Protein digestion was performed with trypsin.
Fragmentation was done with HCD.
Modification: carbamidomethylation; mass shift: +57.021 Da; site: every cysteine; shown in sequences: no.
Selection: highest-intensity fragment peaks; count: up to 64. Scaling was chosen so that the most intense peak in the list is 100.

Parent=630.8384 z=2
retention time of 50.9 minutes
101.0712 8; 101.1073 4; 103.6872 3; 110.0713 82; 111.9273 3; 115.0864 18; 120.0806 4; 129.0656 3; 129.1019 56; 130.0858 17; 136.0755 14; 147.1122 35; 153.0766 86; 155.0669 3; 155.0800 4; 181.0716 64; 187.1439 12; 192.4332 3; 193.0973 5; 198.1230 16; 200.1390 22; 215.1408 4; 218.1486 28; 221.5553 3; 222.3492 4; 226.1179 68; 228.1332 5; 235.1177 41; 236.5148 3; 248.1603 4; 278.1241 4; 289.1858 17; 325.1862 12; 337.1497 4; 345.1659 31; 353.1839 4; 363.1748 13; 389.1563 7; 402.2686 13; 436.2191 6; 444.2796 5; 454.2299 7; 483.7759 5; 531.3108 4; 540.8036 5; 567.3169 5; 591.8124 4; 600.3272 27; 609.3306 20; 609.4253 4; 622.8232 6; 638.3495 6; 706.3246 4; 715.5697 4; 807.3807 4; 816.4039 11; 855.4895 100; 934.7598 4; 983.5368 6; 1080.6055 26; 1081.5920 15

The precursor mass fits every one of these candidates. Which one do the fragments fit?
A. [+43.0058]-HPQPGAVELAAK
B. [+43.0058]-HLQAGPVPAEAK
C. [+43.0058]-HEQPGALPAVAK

Choose A, [+43.0058]-HPQPGAVELAAK. A count of matched b and y ions gives 10 for A, 5 for B and 5 for C.

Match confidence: very strong
Assignments:
101.07 imm. Q
101.11 imm. K
110.07 imm. H
129.07 GA internal
129.10 y1-18
130.09 y1-17
147.11 y1
153.08 a1
155.08 PG internal
181.07 b1
198.12 PQ-28 internal
200.14 y2-18
218.15 y2
226.12 PQ internal
228.13 GAV internal
278.12 b2
289.19 y3
325.19 PGAV internal
389.16 b3-17
402.27 y4
454.23 PGAVE internal
531.31 y5
540.80 y11^2
855.49 y9
1080.61 y11